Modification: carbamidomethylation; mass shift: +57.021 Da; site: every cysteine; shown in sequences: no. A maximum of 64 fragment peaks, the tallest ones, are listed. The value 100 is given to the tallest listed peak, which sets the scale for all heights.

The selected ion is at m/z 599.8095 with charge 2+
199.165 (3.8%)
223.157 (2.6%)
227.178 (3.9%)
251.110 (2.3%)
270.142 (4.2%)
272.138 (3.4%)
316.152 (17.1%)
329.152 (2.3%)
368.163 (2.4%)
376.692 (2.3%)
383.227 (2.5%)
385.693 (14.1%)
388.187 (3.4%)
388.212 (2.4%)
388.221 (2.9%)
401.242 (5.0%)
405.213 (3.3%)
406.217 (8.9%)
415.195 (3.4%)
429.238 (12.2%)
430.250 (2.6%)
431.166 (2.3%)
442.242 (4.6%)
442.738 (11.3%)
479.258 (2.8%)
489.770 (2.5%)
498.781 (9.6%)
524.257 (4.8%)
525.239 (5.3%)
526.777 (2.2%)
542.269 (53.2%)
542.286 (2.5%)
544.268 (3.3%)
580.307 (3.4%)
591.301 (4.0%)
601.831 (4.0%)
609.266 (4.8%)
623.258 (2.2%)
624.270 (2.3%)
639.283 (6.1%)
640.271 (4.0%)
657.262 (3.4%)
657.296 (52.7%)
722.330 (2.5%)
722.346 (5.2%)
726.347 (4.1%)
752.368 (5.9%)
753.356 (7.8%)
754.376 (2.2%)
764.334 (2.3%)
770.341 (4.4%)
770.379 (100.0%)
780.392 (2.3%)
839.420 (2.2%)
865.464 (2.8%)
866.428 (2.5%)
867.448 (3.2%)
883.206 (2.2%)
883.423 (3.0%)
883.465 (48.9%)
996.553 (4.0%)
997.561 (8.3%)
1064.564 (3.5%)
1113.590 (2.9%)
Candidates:
- SDIILDHTER [confident, 99%]
Calculated mass: 1197.5990 Da
Error: +4.6 ppm
Intensity explained: 74%
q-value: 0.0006
Residues whose order the peaks leave open: S1-D2, T8-R10
Peak annotations: 405.213 y3, 542.269 y4, 657.296 y5, 329.152 y5++, 770.379 y6, 385.693 y6++, 883.465 y7, 442.242 y7++, 996.553 y8, 498.781 y8++, 316.152 b3, 429.238 b4, 388.187 y3-NH3, 524.257 y4-H2O, 525.239 y4-NH3, 639.283 y5-H2O, 640.271 y5-NH3, 752.368 y6-H2O, 753.356 y6-NH3, 376.692 y6-H2O++, 865.464 y7-H2O, 866.428 y7-NH3, 489.770 y8-H2O++, 401.242 a4, 591.301 precursor-NH3++, 227.178 II internal

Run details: Biological source: Adineta vaga. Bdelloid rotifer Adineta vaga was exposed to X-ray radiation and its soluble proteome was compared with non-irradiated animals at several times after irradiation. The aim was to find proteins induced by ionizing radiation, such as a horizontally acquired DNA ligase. Sample conditions: material: whole animal soluble protein extract. Proteolysis was carried out with trypsin. Data were collected on timsTOF Pro.